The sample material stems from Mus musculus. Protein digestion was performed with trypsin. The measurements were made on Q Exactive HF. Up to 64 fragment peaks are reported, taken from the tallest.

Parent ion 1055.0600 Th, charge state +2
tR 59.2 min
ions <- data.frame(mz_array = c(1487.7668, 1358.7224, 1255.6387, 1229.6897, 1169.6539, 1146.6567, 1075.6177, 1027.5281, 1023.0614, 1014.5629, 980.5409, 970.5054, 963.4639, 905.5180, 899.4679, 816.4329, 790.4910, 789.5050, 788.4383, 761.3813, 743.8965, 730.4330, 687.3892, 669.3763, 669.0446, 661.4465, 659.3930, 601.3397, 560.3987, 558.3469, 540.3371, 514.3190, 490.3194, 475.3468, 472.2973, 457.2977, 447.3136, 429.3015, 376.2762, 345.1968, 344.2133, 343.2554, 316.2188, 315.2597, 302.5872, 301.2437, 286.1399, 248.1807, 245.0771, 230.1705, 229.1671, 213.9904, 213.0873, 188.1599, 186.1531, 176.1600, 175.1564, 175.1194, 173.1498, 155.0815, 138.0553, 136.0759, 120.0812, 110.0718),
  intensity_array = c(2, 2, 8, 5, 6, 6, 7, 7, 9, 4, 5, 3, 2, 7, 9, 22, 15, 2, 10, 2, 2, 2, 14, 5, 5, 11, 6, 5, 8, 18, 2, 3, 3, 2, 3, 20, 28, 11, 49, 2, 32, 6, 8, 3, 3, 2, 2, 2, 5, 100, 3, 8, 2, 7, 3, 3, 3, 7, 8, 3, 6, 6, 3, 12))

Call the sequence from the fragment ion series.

The precursor sits at m/z 1055.0600 with charge 2+, so the neutral mass is 2108.105 Da.

The y-ion series, read from the C-terminus, with a start of 19.018 (water plus a proton):
y1 376.2762: +357.2584 = K(+229.16)
y2 447.3136: +71.0374 = A
y3 560.3987: +113.0851 = L/I
y4 661.4465: +101.0478 = T
y5 790.4910: +129.0445 = E
y6 905.5180: +115.0270 = D
y8 1075.6177: +170.0997 = a gap that could be A + V, or G + L/I
y9 1146.6567: +71.0390 = A
Last y -> MH+ (whole peptide): 962.46 = an unread stretch

b series, N-terminal end first, starting from the mass of a proton (1.007):
b1 344.2133: +343.2060 = N with the terminal +229.16
b2 457.2977: +113.0844 = L/I
b3 558.3469: +101.0492 = T
b4 687.3892: +129.0423 = E
b5 816.4329: +129.0437 = E
b6 963.4639: +147.0310 = M(+15.99)

Together the steps give [TMT6plex]-NLTEEM[Oxidation]A<170.0997>DETLAK[TMT6plex], with each open stretch written as its mass. Read L as L or I.

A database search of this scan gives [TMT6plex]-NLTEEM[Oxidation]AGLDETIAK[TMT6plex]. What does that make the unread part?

170.0997 = GL (calculated 170.106)
Peptide mass: 2108.108 Da (calculated).

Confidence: very strong
Labelled peaks: 230.1705 cleaved tag, 245.0771 internal-DE, 286.1399 internal-GLD, 316.2188 a1, 344.2133 b1, 376.2762 y1, 429.3015 a2, 447.3136 y2, 457.2977 b2, 540.3371 b3-H2O, 558.3469 b3, 560.3987 y3, 659.3930 a4, 661.4465 y4, 669.3763 b4-H2O, 687.3892 b4, 788.4383 a5, 790.4910 y5, 816.4329 b5, 899.4679 b6-CH4SO, 905.5180 y6, 963.4639 b6, 970.5054 b7-CH4SO, 1023.0614 p-CH4SO²⁺, 1027.5281 b8-CH4SO, 1075.6177 y8, 1146.6567 y9, 1229.6897 y10-CH4SO, 1255.6387 b10-CH4SO